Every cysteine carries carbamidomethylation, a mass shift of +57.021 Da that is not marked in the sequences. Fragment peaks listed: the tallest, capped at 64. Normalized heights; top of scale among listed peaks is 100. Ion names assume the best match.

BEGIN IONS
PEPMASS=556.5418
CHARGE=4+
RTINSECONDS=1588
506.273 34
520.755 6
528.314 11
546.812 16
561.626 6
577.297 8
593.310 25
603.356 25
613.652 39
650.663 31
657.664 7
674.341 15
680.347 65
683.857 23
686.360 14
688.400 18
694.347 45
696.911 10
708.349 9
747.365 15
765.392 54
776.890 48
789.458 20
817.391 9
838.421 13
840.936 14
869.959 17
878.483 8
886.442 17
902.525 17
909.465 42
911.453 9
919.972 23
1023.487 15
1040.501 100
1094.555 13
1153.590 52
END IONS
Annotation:
ion	m/z
y6	838.421
y7 +A	909.465
y8 +M	1040.501
y8(2+)	520.755
y9 +I	1153.590
y9(2+)	577.297
y11(2+) +NV	683.857
y12(2+) +W	776.890
y13(2+) +K	840.936
y15(2+) +TG	919.972
y15(3+)	613.652
y17(3+) +AE	680.347
y8-NH3	1023.487
y15-NH3(2+)	911.453
Peptide candidates: {"ALAETGKWNVIMACRDFLK": "almost certain, 99%"}
PTMs: only the fixed ones | Monoisotopic mass: 2222.1340 Da | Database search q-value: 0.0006 | Observed mass: 2222.138 Da

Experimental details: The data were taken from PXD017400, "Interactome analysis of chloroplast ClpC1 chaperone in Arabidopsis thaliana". Sample species: Arabidopsis thaliana. Conditions of this sample: material: rosette leaf, StrepTactin affinity eluate. Enzyme used for proteolysis: trypsin. Source instrument: Q Exactive.